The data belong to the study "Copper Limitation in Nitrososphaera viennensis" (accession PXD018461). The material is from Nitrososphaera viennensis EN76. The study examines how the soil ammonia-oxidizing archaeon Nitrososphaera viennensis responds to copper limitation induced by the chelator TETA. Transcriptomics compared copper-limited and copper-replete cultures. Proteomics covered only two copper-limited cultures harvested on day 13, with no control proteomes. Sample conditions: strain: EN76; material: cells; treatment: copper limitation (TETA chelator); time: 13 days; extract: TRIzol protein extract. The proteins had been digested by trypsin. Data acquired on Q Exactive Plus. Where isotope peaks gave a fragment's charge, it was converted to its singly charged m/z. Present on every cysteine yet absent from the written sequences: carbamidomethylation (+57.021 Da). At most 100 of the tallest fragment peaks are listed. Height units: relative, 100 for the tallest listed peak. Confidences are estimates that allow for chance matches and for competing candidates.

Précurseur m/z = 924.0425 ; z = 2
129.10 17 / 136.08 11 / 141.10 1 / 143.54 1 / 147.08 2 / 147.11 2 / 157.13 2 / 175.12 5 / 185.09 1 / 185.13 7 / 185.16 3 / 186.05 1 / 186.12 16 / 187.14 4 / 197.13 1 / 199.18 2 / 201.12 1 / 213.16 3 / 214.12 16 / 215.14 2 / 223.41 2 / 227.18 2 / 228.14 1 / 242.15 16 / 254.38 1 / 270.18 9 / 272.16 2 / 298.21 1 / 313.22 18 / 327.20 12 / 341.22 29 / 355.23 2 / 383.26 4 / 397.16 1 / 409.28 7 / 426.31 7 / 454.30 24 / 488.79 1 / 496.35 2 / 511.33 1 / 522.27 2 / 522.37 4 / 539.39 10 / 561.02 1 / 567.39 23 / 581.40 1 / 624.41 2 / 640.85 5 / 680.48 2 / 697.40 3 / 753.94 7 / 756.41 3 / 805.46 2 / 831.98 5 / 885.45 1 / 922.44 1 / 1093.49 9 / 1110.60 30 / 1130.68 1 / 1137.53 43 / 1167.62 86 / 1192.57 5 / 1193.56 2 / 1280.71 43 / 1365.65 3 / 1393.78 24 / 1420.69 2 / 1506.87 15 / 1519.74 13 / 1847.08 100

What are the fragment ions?
  136.08 imm Y
  157.13 a2
  175.12 y1
  185.13 b2
  185.16 internal VL-CO
  199.18 internal LL-CO
  213.16 internal VL
  227.18 internal LL
  242.15 b3
  270.18 internal LGV
  313.22 a4
  341.22 b4
  383.26 internal LGVL
  426.31 a5
  454.30 b5
  539.39 a6
  567.39 b6
  640.85 y11++
  680.48 b7
  697.40 y12++
  753.94 y13++
  756.41 y6
  831.98 y15++
  885.45 y7
  1110.60 y9
  1167.62 y10
  1280.71 y11
  1393.78 y12
  1506.87 y13
  1847.08 prec

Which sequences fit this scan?
- ALGVLLLGPKEYYALAR (99%)